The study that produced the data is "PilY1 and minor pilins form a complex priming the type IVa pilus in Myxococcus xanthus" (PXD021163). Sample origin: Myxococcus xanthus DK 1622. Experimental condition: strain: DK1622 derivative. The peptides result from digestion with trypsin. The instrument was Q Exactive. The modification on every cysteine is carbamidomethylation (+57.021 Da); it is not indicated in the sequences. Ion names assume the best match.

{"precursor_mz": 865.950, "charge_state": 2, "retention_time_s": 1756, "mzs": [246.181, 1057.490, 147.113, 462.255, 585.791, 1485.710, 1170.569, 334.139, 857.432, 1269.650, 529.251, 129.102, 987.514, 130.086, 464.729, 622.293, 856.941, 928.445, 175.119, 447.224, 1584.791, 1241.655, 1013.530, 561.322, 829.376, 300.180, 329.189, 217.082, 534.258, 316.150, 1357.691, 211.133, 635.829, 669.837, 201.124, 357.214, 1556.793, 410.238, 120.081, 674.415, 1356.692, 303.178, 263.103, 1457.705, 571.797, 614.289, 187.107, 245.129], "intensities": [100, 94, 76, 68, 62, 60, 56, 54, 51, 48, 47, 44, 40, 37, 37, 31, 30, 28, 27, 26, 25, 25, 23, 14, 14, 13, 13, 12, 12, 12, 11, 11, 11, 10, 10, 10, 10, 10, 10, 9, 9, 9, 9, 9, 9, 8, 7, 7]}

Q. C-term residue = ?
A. Lysine, i.e. K.

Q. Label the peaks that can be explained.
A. 129.102 [y1-H2O], 130.086 [y1-NH3], 147.113 [y1], 187.107 [internal VS], 217.082 [internal SE], 246.181 [y2], 316.150 [internal VSE], 357.214 [y3-H2O], 462.255 [y4], 464.729 [b10²⁺], 529.251 [b11²⁺], 561.322 [y5], 585.791 [b12²⁺], 614.289 [b6], 669.837 [b14-H2O²⁺], 674.415 [y6], 829.376 [b9], 856.941 [p-H2O²⁺], 857.432 [p-NH3²⁺], 928.445 [b10], 1057.490 [b11], 1170.569 [b12], 1241.655 [a13], 1269.650 [b13], 1356.692 [b14], 1357.691 [b14 M+1], 1485.710 [b15], 1556.793 [y16-H2O], 1584.791 [b16]

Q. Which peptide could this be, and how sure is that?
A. RAGEAEASGVELVSEVK
Conf.: high, 99%
Other possibilities: none in contention